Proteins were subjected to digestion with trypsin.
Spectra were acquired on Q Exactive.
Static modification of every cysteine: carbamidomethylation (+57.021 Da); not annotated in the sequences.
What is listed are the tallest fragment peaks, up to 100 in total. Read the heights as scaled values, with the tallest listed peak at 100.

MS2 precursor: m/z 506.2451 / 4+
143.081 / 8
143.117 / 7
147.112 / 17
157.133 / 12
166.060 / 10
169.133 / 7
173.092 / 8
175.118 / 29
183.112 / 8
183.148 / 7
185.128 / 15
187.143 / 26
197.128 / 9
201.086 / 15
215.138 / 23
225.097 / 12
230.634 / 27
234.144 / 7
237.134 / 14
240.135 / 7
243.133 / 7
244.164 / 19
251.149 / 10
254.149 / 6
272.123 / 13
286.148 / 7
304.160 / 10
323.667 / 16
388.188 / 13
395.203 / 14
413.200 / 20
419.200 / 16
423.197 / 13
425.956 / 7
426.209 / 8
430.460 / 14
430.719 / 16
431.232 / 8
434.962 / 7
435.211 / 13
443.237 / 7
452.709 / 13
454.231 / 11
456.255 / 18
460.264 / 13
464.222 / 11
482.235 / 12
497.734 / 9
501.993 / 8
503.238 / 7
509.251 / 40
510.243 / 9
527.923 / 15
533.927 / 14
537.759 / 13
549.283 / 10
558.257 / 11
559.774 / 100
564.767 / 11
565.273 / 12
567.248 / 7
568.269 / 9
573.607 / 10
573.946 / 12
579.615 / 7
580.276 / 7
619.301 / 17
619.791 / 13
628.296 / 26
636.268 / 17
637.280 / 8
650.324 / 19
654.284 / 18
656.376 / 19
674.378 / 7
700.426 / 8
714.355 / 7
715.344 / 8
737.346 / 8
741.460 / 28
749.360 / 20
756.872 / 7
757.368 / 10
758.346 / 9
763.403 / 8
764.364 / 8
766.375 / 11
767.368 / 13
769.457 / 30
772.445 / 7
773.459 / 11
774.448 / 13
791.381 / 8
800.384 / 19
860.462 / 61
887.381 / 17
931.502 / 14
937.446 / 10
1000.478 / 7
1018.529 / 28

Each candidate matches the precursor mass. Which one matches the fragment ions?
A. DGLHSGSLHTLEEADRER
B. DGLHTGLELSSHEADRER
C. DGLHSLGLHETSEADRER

A, sequence DGLHSGSLHTLEEADRER. Matched b and y fragment ions: 21 for A, 11 for B and 13 for C.

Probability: 99%
Peak annotations: 173.092 int(EA-CO) | 175.118 y1 | 187.143 int(TL-CO) | 197.128 int(TL-H2O) | 201.086 int(EA) | 215.138 int(TL) | 225.097 int(HS) | 230.634 y3 2+ | 243.133 int(LE) | 251.149 int(LH) | 286.148 y2-H2O | 304.160 y2 | 323.667 y5 2+ | 388.188 y6 2+ | 395.203 a4 | 419.200 y10 3+ | 423.197 b4 | 434.962 y15 4+ | 435.211 y15 4+ isotope | 443.237 y3-NH3 | 452.709 b9 2+ | 460.264 y3 | 501.993 precursor-NH3 4+ | 503.238 b10 2+ | 509.251 y8 2+ | 533.927 y14 3+ | 558.257 y4-NH3 | 559.774 b11 2+ | 567.248 b6 | 573.607 b16 3+ | 573.946 b16 3+ isotope | 579.615 y15 3+ | 619.301 y10-H2O 2+ | 619.791 y10-NH3 2+ | 628.296 y10 2+ | 636.268 b7-H2O | 654.284 b7 | 715.344 b14-H2O 2+ | 749.360 b8-H2O | 756.872 y13 2+ | 757.368 y6-H2O | 758.346 y6-NH3 | 767.368 b8 | 791.381 y14-H2O 2+ | 800.384 y14 2+ | 887.381 y7-NH3 | 1000.478 y8-NH3